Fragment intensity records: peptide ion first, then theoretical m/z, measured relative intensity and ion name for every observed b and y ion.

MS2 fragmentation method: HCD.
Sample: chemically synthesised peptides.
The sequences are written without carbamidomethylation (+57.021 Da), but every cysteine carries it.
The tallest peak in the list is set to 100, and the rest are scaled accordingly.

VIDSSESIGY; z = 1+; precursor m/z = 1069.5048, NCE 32
182.081/11 <y(1)>
213.160/80 <b(2)>
239.103/34 <y(2)>
328.187/100 <b(3)>
352.187/15 <y(3)>
415.219/61 <b(4)>
439.219/18 <y(4)>
502.251/30 <b(5)>
568.261/15 <y(5)>
631.293/31 <b(6)>
655.293/23 <y(6)>
718.325/55 <b(7)>
831.409/10 <b(8)>

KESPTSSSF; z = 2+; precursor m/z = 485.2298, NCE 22
166.086/87 <y(1)>
253.118/50 <y(2)>
258.145/4 <b(2)>
272.142/1 <b(5)^2>
340.150/10 <y(3)>
345.177/21 <b(3)>
402.690/4 <b(8)^2>
427.182/8 <y(4)>
442.230/2 <b(4)>
528.230/2 <y(5)>
543.277/19 <b(5)>
625.283/24 <y(6)>
630.309/24 <b(6)>
712.315/8 <y(7)>
717.341/55 <b(7)>
804.373/100 <b(8)>

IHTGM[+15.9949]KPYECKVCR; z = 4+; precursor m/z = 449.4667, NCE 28
175.119/3 <y(1)>
217.613/5 <y(3)^2>
251.150/46 <b(2)>
281.660/3 <y(4)^2>
335.150/16 <y(2)>
342.679/2 <b(6)^2>
352.198/5 <b(3)>
361.675/27 <y(5)^2>
371.172/26 <y(8)^3>
391.205/1 <b(7)^2>
409.219/2 <b(4)>
413.871/2 <y(9)^3>
426.197/5 <y(6)^2>
434.218/33 <y(3)>
462.882/3 <y(10)^3>
472.737/1 <b(8)^2>
481.890/14 <y(11)^3>
507.728/18 <y(7)^2>
515.572/88 <y(12)^3>
537.258/4 <b(9)^2>
540.916/2 <b(13)^3>
556.255/100 <b(5)>
561.258/37 <y(13)^3>
562.313/4 <y(4)>
617.273/2 <b(10)^2>
620.302/9 <y(9)^2>
681.321/2 <b(11)^2>
684.350/3 <b(6)>
693.820/2 <y(10)^2>
722.344/14 <y(5)>
772.855/3 <y(12)^2>
851.386/5 <y(6)>
1014.450/3 <y(7)>
1111.502/3 <y(8)>

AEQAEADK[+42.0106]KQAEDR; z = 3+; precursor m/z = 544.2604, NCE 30
175.119/10 <y(1)>
201.087/39 <b(2)>
290.146/10 <y(2)>
329.146/13 <b(3)>
373.693/4 <y(6)^2>
400.183/4 <b(4)>
419.188/5 <y(3)>
458.746/36 <y(7)^2>
490.226/14 <y(4)>
516.259/13 <y(8)^2>
551.778/37 <y(9)^2>
616.299/34 <y(10)^2>
618.284/19 <y(5)>
651.818/100 <y(11)^2>
715.847/64 <y(12)^2>
746.379/9 <y(6)>
780.368/6 <y(13)^2>
916.485/10 <y(7)>
1031.512/5 <y(8)>
1102.549/5 <y(9)>
1231.591/2 <y(10)>

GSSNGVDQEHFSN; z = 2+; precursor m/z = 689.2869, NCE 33
133.061/34 <y(1)>
145.061/24 <b(2)>
220.093/22 <y(2)>
232.093/3 <b(3)>
346.136/8 <b(4)>
367.161/9 <y(3)>
403.157/10 <b(5)>
488.212/2 <y(8)^2>
502.226/3 <b(6)>
504.220/48 <y(4)>
516.723/2 <y(9)^2>
573.744/3 <y(10)^2>
617.253/4 <b(7)>
633.263/22 <y(5)>
745.311/9 <b(8)>
761.321/20 <y(6)>
876.348/100 <y(7)>
975.417/21 <y(8)>
1011.413/3 <b(10)>
1032.438/42 <y(9)>
1146.481/11 <y(10)>
1158.481/3 <b(11)>
1233.513/5 <y(11)>
1245.513/2 <b(12)>

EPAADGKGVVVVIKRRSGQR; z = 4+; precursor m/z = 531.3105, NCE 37
175.119/8 <y(1)>
433.277/7 <y(11)^3>
444.268/7 <y(7)^2>
485.307/41 <y(13)^3>
500.810/5 <y(8)^2>
528.006/16 <y(14)^3>
547.013/100 <y(15)^3>
550.344/11 <y(9)^2>
585.355/77 <y(16)^3>
599.878/20 <y(10)^2>
609.034/43 <y(17)^3>
632.713/46 <y(18)^3>
649.412/41 <y(11)^2>
698.947/15 <y(12)^2>
727.457/69 <y(13)^2>
820.016/8 <y(15)^2>

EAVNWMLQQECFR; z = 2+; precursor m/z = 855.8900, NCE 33
175.119/13 <y(1)>
201.087/38 <b(2)>
300.155/12 <b(3)>
322.187/11 <y(2)>
414.198/9 <b(4)>
482.218/24 <y(3)>
556.255/2 <y(8)^2>
600.278/10 <b(5)>
611.261/22 <y(4)>
649.294/2 <y(9)^2>
731.318/3 <b(6)>
739.319/40 <y(5)>
844.402/2 <b(7)>
867.378/64 <y(6)>
980.462/100 <y(7)>
1111.502/95 <y(8)>
1297.582/41 <y(9)>
1411.625/35 <y(10)>
1510.693/3 <y(11)>

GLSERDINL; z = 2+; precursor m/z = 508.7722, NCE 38
132.102/24 <y(1)>
171.113/24 <b(2)>
246.145/12 <y(2)>
258.145/3 <b(3)>
543.289/7 <b(5)>
630.357/10 <y(5)>
658.315/84 <b(6)>
759.400/11 <y(6)>
771.400/20 <b(7)>
846.432/100 <y(7)>
885.442/35 <b(8)>

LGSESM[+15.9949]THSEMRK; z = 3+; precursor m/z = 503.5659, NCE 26
171.113/14 <b(2)>
258.145/2 <b(3)>
434.254/2 <y(3)>
518.239/1 <y(8)^2>
561.755/17 <y(9)^2>
626.276/9 <y(10)^2>
650.329/3 <y(5)>
669.792/49 <y(11)^2>
698.303/100 <y(12)^2>